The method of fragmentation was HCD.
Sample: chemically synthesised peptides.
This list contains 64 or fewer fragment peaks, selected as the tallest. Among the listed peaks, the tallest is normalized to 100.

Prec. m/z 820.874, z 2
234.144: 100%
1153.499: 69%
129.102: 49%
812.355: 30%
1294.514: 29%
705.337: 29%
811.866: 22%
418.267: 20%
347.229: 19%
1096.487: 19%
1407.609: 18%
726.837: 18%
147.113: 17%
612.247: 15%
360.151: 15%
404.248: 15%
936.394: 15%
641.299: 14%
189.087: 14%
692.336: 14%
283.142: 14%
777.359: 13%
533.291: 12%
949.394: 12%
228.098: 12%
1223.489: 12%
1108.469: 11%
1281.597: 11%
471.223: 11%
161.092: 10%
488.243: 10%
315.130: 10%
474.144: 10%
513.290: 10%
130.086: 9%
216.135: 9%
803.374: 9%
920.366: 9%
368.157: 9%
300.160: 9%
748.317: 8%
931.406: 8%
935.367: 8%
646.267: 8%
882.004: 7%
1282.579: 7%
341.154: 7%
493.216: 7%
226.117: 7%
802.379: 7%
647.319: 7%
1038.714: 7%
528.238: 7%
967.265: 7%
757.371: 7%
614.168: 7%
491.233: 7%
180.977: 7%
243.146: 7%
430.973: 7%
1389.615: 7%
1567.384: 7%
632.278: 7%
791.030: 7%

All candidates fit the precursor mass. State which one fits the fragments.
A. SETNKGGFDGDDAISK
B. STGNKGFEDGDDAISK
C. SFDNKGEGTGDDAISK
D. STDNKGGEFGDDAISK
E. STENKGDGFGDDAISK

B, i.e. STGNKGFEDGDDAISK.

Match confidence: confident, 99%
Fragment assignments: [(234.144, "y2"), (1153.499, "y11"), (129.102, "y1-H2O"), (812.355, "precursor-NH3^2"), (1294.514, "b13"), (705.337, "y7"), (811.866, "precursor-H2O^2"), (418.267, "y4"), (347.229, "y3"), (1096.487, "y10"), (1407.609, "b14"), (726.837, "y14^2"), (147.113, "y1"), (612.247, "b12^2"), (360.151, "b4"), (936.394, "b9"), (641.299, "y12^2"), (189.087, "b2"), (692.336, "b7"), (777.359, "y15^2"), (533.291, "y5"), (949.394, "y9"), (228.098, "b3-H2O"), (1223.489, "b12"), (1108.469, "b11"), (1281.597, "y12"), (471.223, "b5-NH3"), (161.092, "a2"), (488.243, "b5"), (130.086, "y1-NH3"), (216.135, "y2-H2O"), (803.374, "b8-H2O"), (931.406, "y9-H2O"), (528.238, "b6-NH3"), (243.146, "NK internal")]